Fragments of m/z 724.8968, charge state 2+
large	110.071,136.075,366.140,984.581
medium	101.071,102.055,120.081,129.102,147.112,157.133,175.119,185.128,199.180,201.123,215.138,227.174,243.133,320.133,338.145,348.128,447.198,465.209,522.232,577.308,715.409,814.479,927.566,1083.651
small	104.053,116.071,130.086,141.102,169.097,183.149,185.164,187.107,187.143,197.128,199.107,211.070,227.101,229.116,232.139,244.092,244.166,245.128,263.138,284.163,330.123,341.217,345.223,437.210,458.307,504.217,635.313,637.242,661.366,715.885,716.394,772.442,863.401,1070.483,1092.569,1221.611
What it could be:
1) (ac)-EGHVGLVQELLGR, fairly high, 85%
2) something else, very low, 15%
Modifications: acetylation on the N-terminus; Elemental formula: C63H105N19O20; Calculated monoisotopic mass: 1447.7783 Da; Precursor mass error: +0.5 ppm; Share of listed intensity explained: 57%; Backbone bonds with an ion: 9 of 12; Organism: Mus musculus; Precursor neutral mass: 1447.779 Da
Peak annotations: 984.581: y9, 366.140: b3, 110.071: immonium H, 1083.651: y10, 348.128: b3-H2O, 175.119: y1, 199.180: int(LL-CO), 814.479: y7, 215.138: int(EL-CO), 338.145: a3, 465.209: b4, 243.133: int(EL), 927.566: y8, 101.071: immonium Q, 522.232: b5, 102.055: immonium E, 715.409: y6, 227.174: int(LL), 447.198: b4-H2O, 458.307: y4, 232.139: y2, 341.217: int(LVQ), 715.885: precursor-H2O(2+), 345.223: y3, 211.070: b2-H2O, 635.313: b6, 504.217: b5-H2O

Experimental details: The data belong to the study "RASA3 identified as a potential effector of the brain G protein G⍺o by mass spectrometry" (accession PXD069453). Biological source: Mus musculus. Sample conditions: material: whole brain lysate immunoprecipitate; treatment: anti-Gαo IP, GTPγS; dose: 100 µM nucleotide; extract: gel plug in-gel tryptic digest. The protease used was trypsin. What were the spectra measured on? Q Exactive Plus.